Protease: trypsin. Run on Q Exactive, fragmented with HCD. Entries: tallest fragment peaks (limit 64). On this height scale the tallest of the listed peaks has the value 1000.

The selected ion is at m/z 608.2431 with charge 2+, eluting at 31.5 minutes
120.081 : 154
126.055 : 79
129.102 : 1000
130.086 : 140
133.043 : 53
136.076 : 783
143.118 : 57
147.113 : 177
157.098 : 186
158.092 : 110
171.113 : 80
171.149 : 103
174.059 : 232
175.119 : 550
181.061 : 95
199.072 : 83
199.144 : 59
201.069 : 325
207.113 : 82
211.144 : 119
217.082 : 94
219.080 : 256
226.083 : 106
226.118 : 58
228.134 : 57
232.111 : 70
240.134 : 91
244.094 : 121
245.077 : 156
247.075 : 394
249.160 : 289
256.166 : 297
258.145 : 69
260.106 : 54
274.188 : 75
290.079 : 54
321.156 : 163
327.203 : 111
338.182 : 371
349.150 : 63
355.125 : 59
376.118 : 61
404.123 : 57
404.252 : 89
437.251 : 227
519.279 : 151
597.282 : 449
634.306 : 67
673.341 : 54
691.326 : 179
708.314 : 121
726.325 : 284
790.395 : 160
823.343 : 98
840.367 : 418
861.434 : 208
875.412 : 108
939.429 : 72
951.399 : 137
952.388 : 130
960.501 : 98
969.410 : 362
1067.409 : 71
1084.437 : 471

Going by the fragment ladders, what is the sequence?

Neutral precursor mass: 1214.472 Da, from m/z 608.2431 at charge 2+.

Reading the y ions from the C-terminus, with water plus a proton (19.018) as the start:
y1 175.119: +156.101 = R
y2 338.182: +163.063 = Y
y3 437.251: +99.069 = V
y4 597.282: +160.031 = C(+57.02)
y5 726.325: +129.043 = E
y6 840.367: +114.042 = N
y7 969.410: +129.043 = E
y8 1084.437: +115.027 = D
From the end of the y ladder to the whole peptide (MH+): 131.04 = M

Series: b; read from: N-terminus; start: a proton (1.007):
b2 247.075: +246.068 = possibly D + M (order not shown)
b3 376.118: +129.043 = E

We match the spectrum to MDENEC[Carbamidomethyl]VYR, calculated mass 1214.470 Da.

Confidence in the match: near certain
Labelled peaks: 133.043 immonium C(cam), 136.076 immonium Y, 158.092 y1-NH3, 175.119 y1, 217.082 internal DE-CO, 219.080 a2, 226.083 internal EN-H2O, 232.111 internal C[Carbamidomethyl]V-CO, 244.094 internal EN, 245.077 internal DE, 247.075 b2, 260.106 internal C[Carbamidomethyl]V, 290.079 internal EC[Carbamidomethyl], 321.156 y2-NH3, 338.182 y2, 376.118 b3, 404.123 internal NEC[Carbamidomethyl], 437.251 y3, 597.282 y4, 708.314 y5-H2O, 726.325 y5, 823.343 y6-NH3, 840.367 y6, 951.399 y7-H2O, 952.388 y7-NH3, 969.410 y7, 1067.409 y8-NH3, 1084.437 y8